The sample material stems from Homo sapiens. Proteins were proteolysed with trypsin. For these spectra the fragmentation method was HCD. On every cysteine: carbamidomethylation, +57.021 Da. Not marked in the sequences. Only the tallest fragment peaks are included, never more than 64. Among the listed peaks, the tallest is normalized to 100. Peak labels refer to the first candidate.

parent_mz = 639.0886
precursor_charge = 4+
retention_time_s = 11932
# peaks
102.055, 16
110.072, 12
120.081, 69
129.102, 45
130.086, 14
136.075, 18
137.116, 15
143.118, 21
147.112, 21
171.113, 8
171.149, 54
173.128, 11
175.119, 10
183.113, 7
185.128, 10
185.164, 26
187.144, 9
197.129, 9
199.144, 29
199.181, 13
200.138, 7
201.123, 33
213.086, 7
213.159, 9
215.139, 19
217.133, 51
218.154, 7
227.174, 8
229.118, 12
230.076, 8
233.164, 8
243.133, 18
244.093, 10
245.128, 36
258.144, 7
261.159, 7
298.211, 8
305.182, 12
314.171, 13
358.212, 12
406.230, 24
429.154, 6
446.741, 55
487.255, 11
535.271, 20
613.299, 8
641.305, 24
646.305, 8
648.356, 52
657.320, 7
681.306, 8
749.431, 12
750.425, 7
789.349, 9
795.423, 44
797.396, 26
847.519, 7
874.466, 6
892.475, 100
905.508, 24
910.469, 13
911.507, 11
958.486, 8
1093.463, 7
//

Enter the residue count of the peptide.
It has 24 residues.

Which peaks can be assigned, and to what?
147.112 -> y(1) +K, 305.182 -> y(3) +SA, 406.230 -> y(4) +T, 535.271 -> y(5) +E, 648.356 -> y(6) +L, 795.423 -> y(7) +F, 892.475 -> y(8) +P, 446.741 -> y(8) 2+, 199.144 -> b(2) +VV, 314.171 -> b(3) +D, 958.486 -> b(9), 646.305 -> b(12) 2+ +FAD, 129.102 -> y(1)-H2O, 130.086 -> y(1)-NH3, 200.138 -> y(2)-H2O, 201.123 -> y(2)-NH3, 874.466 -> y(8)-H2O, 171.149 -> a(2), 143.118 -> int. LG-CO, 171.113 -> int. LG, 215.139 -> int. LE-CO, 217.133 -> int. PF-CO, 230.076 -> int. DN, 233.164 -> int. FL-CO, 243.133 -> int. LE, 245.128 -> int. PF, 258.144 -> int. KE, 261.159 -> int. FL, 358.212 -> int. IPF, 487.255 -> int. PFLE, 102.055 -> immonium E, 120.081 -> immonium F

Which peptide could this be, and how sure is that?
1. VVDNTTAKEFADSLGIPFLETSAK (very high)

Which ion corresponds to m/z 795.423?
m/z 795.423 is assigned as y(7), that is, the last 7 residues (FLETSAK), charge 1+.

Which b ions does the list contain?
b2, b3, b9 and b12.